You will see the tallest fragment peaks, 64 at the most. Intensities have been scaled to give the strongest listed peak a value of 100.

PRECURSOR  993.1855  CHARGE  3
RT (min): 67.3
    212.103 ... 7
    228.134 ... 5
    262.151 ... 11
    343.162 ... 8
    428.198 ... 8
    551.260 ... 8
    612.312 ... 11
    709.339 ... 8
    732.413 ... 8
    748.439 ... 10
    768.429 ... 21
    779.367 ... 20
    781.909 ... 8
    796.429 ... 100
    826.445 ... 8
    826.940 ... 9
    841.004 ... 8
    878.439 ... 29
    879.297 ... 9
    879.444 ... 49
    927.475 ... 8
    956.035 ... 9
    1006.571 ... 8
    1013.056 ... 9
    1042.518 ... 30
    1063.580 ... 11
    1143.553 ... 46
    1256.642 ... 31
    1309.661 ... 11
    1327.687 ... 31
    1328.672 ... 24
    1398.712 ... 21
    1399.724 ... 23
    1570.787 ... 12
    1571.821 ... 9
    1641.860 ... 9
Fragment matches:
709.339 y5
879.444 y7 +GL
1042.518 y8 +Y
1143.553 y9 +T
1256.642 y10 +L
1327.687 y11 +A
1398.712 y12 +A
1570.787 y14 +TA
1641.860 y15 +A
796.429 b7
1006.571 b9 +PI
1063.580 b10 +G
612.312 b11(2+) +C[Carbamidomethyl]
1309.661 y11-H2O
781.909 b15-NH3(2+)
768.429 a7
212.103 internal-NP
428.198 internal-PIGC[Carbamidomethyl]
1399.724 y12+i
Rank 1: TRENPVVPIGC[Carbamidomethyl]LATAAALTYGLYSFHR
How sure: confident
Theoretical neutral mass: 2976.5280 Da
Precursor error: +2.2 ppm
Cleavages seen: 13 of 26
Protein: HIG1 domain family member 2A, mitochondrial (HIGD2A, Q9BW72)
Protein positions: 43-69
Order not fixed by the main ion series: T1-V7, P8-I9, T14-A15, G21-L22, Y23-R27

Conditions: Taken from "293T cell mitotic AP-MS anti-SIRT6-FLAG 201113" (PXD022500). Sample from Homo sapiens. Conditions of this sample: strain: HEK293T; material: cells; treatment: paclitaxel (mitotic arrest); time: mitosis; medium: DMEM with 10% fetal bovine serum; extract: anti-FLAG immunoprecipitation, in-gel digest. Digested with trypsin. Spectra were acquired by HCD fragmentation; the instrument was Q Exactive HF.